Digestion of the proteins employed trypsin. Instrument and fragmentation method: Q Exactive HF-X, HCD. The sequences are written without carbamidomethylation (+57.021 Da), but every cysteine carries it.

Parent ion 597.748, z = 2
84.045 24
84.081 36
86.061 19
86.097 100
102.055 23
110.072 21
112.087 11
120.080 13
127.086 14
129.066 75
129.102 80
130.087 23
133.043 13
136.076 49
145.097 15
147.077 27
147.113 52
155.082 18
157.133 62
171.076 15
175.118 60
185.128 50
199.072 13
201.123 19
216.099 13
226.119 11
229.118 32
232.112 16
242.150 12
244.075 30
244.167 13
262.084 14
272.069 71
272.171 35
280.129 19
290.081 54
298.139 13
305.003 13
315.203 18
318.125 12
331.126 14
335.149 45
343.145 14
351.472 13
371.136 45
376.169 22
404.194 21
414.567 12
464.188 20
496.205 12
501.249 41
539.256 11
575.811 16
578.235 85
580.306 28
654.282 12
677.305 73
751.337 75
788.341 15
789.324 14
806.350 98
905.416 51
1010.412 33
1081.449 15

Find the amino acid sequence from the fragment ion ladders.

At charge 2+, a precursor m/z of 597.748 gives a neutral mass of 1193.481 Da.

y ladder as read from the C-terminus, with water plus a proton (19.018) as the base:
y1 175.118: +156.100 = R
y2 335.149: +160.031 = C(+57.02)
y3 464.188: +129.039 = E
y4 578.235: +114.047 = N
y5 677.305: +99.070 = V
y6 806.350: +129.045 = E
y7 905.416: +99.066 = V
Spacing between the final y ion and MH+: 289.07 = maybe C(+57.02) + E; order not shown

Combined: [289.07]VEVNECR. These steps give only the mass of each gap.

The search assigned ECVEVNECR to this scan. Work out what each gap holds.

- EC(cam): calculated 289.073, observed 289.07
The whole peptide comes to 1193.481 Da, against 1193.481 measured.

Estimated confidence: very strong
Interpreted peaks: imm(E-H2O) 84.045; a_1 102.055; imm(R-NH3) 112.087; imm(C(cam)) 133.043; y_1 175.118; a_2 262.084; b_2-H2O 272.069; b_2 290.081; y_2-NH3 318.125; y_2 335.149; b_3-H2O 371.136; y_3 464.188; y_4 578.235; y_5 677.305; y_6-H2O 788.341; y_6-NH3 789.324; y_6 806.350; y_7 905.416